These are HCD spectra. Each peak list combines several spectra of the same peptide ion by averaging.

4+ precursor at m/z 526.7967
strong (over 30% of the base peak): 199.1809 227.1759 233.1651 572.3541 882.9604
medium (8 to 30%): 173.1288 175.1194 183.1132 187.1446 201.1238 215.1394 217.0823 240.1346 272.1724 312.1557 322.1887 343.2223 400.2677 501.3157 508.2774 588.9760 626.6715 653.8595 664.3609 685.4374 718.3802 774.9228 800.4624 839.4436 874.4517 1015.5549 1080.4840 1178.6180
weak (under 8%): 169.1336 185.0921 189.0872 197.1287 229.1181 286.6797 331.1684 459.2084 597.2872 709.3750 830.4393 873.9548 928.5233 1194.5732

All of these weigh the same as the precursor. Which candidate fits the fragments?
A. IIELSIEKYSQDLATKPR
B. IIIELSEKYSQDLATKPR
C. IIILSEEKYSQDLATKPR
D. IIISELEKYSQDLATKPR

Final answer: D, IIISELEKYSQDLATKPR. How many b and y ions match? 19 for A, 20 for B, 20 for C and 22 for D.

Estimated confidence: very high
Peak assignments:
175.1194	y1+
272.1724	y2+
400.2677	y3+
501.3157	y4+
572.3541	y5+
286.6797	y5++
685.4374	y6+
343.2223	y6++
800.4624	y7+
928.5233	y8+
1015.5549	y9+
508.2774	y9++
1178.6180	y10+
653.8595	y11++
718.3802	y12++
774.9228	y13++
839.4436	y14++
882.9604	y15++
588.9760	y15+++
626.6715	y16+++
664.3609	y17+++
227.1759	b2+
709.3750	y12-H2O++
830.4393	y14-H2O++
873.9548	y15-H2O++
874.4517	y15-NH3++
199.1809	a2+
173.1288	internal-IS-CO
183.1132	internal-IS-H2O
189.0872	internal-SE-CO
201.1238	internal-IS
217.0823	internal-SE
229.1181	internal-DL
459.2084	internal-SELE